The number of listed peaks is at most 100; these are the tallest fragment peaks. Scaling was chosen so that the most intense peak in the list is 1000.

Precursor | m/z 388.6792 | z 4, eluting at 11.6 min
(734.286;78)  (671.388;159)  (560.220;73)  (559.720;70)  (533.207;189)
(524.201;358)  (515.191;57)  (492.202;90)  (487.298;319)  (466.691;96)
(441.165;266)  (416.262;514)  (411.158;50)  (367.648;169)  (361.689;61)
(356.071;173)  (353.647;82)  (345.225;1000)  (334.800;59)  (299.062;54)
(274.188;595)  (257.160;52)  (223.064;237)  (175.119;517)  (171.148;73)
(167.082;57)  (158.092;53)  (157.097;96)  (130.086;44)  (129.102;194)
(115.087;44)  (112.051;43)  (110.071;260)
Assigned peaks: [(175.119, "y1"), (274.188, "y2"), (345.225, "y3"), (416.262, "y4"), (487.298, "y5"), (671.388, "y7"), (734.286, "b7"), (367.648, "b7 2+"), (441.165, "b8 2+"), (533.207, "b10 2+"), (158.092, "y1-NH3"), (257.160, "y2-NH3"), (524.201, "b10-H2O 2+"), (559.720, "b11-H2O 2+"), (110.071, "imm H"), (560.220, "b11-H2O 2+ isotope")]
Call: N(deam)GTHADHM(ox)PSAAAVR
How sure: 95%
Mods: deamidation on N1 and oxidation on M8 | Elemental formula: C62H98N22O23S | Monoisotopic mass: 1550.6896 Da | Matched intensity: 76% | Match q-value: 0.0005 | Taxon: Photorhabdus laumondii | Stretches of unproven order: N1-H7, P9-S10

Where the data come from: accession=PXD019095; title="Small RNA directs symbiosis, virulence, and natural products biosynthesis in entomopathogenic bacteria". The sample derives from Photorhabdus laumondii. Digestion protease: trypsin. Measured on Q Exactive.